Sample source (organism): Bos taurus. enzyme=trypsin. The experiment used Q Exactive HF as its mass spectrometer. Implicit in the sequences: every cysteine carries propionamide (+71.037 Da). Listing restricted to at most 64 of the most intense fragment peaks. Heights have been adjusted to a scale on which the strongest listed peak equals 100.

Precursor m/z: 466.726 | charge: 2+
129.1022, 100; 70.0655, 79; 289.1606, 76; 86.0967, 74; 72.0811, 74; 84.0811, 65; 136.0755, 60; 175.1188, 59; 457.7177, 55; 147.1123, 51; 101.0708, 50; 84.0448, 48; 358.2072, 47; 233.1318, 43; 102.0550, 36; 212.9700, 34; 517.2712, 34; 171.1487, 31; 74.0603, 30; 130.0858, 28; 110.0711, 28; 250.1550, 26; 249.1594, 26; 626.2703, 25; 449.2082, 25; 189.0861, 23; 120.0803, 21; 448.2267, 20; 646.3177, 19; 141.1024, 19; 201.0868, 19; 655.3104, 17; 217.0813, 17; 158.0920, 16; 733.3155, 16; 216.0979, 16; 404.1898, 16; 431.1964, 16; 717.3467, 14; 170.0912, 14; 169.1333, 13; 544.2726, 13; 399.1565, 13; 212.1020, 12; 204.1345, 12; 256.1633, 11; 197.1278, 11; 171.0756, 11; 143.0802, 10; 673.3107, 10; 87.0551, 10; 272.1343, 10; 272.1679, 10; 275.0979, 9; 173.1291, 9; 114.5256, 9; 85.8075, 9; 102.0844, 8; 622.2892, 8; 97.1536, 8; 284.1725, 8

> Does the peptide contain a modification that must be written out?
Modifications to report: none.

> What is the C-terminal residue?
Arginine, symbol R.

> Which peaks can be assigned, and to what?
  175.1188 y1
  289.1606 y2
  404.1898 y3
  517.2712 y4
  646.3177 y5
  717.3467 y6
  216.0979 b2
  158.0920 y1-NH3
  272.1343 y2-NH3
  399.1565 b4-NH3
  626.2703 b6-H2O
  101.0708 a1
  457.7177 p-H2O^2
  84.0448 Imm-E-H2O
  86.0967 Imm-L/I
  87.0551 Imm-N
  102.0550 Imm-E

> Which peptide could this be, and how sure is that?
QSAELDNR [99%]

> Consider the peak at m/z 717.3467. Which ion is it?
m/z 717.3467 is due to y6, that is, the last 6 residues (AELDNR), charge 1+.

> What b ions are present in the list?
b2.

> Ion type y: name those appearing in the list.
y1, y2, y3, y4, y5 and y6.